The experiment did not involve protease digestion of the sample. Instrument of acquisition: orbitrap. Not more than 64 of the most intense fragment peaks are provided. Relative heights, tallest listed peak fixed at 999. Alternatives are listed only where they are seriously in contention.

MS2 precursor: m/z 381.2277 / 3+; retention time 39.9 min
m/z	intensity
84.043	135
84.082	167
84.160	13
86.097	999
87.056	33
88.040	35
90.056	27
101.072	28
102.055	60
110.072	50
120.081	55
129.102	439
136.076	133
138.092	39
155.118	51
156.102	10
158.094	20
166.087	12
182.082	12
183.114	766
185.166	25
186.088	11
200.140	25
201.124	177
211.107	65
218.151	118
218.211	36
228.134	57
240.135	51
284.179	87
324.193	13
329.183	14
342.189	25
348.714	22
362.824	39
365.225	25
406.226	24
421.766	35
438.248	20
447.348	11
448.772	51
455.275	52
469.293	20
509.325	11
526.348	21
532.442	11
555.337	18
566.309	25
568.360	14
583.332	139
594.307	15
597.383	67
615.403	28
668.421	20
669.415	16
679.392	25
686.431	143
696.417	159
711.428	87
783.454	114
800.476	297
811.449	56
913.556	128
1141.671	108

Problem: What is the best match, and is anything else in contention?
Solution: EVLNARIQKA [0.99]

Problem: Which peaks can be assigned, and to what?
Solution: 90.056 y1, 218.151 y2, 615.403 y5, 686.431 y6, 800.476 y7, 913.556 y8, 342.189 b6++, 200.140 y2-H2O, 329.183 y3-NH3, 669.415 y6-NH3, 783.454 y7-NH3, 448.772 y8-NH3++, 211.107 b2-H2O, 324.193 b3-H2O, 102.055 a1, 201.124 a2, 1141.671 precursor, 158.094 internal NA-CO, 186.088 internal NA, 228.134 internal LN, 455.275 internal LNAR, 469.293 internal ARIQ, 526.348 internal RIQK, 84.082 immonium K-NH3, 86.097 immonium L/I, 87.056 immonium N, 101.072 immonium Q

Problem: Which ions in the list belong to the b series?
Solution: b6.

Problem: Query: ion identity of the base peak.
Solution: It is immonium L/I at m/z 86.097: the immonium ion of leucine or isoleucine.